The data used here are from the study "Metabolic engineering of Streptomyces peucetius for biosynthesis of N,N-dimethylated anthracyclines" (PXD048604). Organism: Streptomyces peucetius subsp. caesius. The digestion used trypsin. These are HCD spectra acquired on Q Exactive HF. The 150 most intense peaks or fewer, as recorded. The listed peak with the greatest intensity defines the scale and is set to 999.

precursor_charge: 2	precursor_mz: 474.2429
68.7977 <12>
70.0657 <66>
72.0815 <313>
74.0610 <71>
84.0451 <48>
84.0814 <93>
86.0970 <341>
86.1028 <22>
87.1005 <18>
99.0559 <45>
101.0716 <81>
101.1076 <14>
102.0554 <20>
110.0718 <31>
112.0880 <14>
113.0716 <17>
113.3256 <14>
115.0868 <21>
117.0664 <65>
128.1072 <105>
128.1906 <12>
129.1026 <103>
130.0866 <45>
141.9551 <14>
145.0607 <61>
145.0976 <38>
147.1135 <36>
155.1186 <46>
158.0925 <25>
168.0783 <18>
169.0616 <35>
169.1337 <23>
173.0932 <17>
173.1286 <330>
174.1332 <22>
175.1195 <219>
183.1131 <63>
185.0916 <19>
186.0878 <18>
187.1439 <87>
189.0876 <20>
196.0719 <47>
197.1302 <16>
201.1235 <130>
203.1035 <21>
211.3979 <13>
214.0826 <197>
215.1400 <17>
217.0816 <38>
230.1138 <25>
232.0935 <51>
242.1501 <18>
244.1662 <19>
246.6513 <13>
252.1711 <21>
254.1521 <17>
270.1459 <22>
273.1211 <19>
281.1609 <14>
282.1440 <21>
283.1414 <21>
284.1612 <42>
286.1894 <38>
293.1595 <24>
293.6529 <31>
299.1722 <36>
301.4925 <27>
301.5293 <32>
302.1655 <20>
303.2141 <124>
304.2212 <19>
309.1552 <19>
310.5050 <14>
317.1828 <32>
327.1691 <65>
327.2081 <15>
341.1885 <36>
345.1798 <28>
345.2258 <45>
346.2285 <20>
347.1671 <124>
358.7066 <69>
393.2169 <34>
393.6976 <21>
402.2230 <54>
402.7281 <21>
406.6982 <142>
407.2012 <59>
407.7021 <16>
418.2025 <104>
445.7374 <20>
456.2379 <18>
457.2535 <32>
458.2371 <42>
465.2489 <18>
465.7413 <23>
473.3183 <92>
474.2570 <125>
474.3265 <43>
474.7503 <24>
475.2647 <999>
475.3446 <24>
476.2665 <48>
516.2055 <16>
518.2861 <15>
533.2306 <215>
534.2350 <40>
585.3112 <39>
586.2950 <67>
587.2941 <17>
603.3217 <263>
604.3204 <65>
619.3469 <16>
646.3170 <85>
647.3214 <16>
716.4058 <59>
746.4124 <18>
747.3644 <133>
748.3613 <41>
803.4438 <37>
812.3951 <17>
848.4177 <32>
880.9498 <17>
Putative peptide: VTTIDQDR, 0.99
Mods: none
Theoretical neutral mass: 946.4720 Da
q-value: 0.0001
Source protein: NAD(P)/FAD-dependent oxidoreductase (OGH68_14210, A0ABY6I8F8)
Location: 82-89
What each peak is: V immonium 72.0815 | T immonium 74.0610 | Q-NH3 immonium 84.0451 | L/I immonium 86.0970 | L/I immonium isotope 87.1005 | Q immonium 101.0716 | R-NH3 immonium 112.0880 | y1-NH3 158.0925 | a2 173.1286 | a2 isotope 174.1332 | y1 175.1195 | b2-H2O 183.1131 | b2 201.1235 | y2-NH3 273.1211 | b3-H2O 284.1612 | y3 418.2025 | y4-NH3 516.2055 | y4 533.2306 | y4 isotope 534.2350 | y5 646.3170 | y5 isotope 647.3214 | y6 747.3644 | y6 isotope 748.3613 | y7 848.4177